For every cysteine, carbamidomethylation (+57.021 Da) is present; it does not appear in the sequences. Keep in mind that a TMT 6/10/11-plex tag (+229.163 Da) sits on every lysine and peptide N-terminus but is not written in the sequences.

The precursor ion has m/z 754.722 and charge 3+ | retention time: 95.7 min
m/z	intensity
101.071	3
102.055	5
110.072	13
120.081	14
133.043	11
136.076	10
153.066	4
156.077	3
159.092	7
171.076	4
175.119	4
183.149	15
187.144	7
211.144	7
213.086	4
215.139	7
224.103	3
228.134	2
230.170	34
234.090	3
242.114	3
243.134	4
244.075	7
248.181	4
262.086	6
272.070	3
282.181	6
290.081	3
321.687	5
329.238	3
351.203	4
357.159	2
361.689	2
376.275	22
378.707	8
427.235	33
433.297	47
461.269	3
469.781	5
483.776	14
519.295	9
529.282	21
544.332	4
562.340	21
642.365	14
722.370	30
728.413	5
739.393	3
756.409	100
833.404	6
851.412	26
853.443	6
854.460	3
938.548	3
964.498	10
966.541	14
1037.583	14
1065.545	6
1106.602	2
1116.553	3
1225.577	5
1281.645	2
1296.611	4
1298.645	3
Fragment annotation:
376.28	y1
433.30	y2
562.34	y3
722.37	y4
361.69	y4++
851.41	y5
964.50	y6
1065.55	y7
1225.58	y8
1296.61	y9
529.28	b3
642.37	b4
756.41	b5
966.54	b7
1037.58	b8
544.33	y3-H2O
833.40	y5-H2O
1281.65	b10-NH3
728.41	a5
938.55	a7
183.15	int. PL-CO
187.14	int. TL-CO
211.14	int. PL
215.14	int. TL
228.13	int. LN
234.09	int. CT-CO
243.13	int. LE
244.08	int. CT-H2O
262.09	int. CT
272.07	int. EC-H2O
282.18	int. PLA
290.08	int. EC
102.06	imm E
133.04	imm C(cam)
230.17	whole tag
Peptide: PSDLNPLACTLECEGK
Assignment confidence: 0.99
PTMs: only the fixed ones
Chemical formula: C90[13C]8H162N22[15N]2O32S2
Intensity explained: 72%
Bond coverage: 12 of 15
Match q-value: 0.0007
Observed mass: 2261.144 Da

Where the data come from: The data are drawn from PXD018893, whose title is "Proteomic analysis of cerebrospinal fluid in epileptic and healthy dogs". In terms of species, the sample is from Canis lupus familiaris. Conditions of this sample: material: cerebrospinal fluid. The peptides result from digestion with trypsin. The mass spectrometer used for acquisition was Q Exactive Plus.